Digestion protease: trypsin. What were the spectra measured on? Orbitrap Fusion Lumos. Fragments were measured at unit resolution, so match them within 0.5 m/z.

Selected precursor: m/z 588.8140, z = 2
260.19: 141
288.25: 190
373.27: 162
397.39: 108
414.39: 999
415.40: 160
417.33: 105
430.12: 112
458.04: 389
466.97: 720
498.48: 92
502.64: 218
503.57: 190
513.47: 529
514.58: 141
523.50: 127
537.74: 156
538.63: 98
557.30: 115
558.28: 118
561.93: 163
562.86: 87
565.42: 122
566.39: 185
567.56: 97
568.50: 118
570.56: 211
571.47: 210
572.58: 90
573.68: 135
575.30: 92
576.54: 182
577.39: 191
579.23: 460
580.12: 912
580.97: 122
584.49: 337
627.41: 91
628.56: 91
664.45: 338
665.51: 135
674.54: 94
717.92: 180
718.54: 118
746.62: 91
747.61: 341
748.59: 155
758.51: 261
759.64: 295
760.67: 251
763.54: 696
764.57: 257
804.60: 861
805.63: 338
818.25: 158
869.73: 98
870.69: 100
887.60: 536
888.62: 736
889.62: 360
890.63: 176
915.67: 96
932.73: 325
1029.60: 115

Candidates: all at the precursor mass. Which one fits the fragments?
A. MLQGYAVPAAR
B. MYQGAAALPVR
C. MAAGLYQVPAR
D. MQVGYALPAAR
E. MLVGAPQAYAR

Candidate A: MLQGYAVPAAR. Compare the matched b and y ions: 12 for A, 1 for B, 2 for C, 6 for D and 4 for E.

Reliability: 99%
Interpreted peaks: b3 (373.27) | y4-NH3 (397.39) | y4 (414.39) | y4 13C (415.40) | y9++ (466.97) | y5 (513.47) | y5 13C (514.58) | y10++ (523.50) | precursor-H2O++ (580.12) | y6 (584.49) | b6 (664.45) | b6 13C (665.51) | y7 (747.61) | y7 13C (748.59) | b7 (763.54) | b7 13C (764.57) | y8 (804.60) | y8 13C (805.63) | y9 (932.73)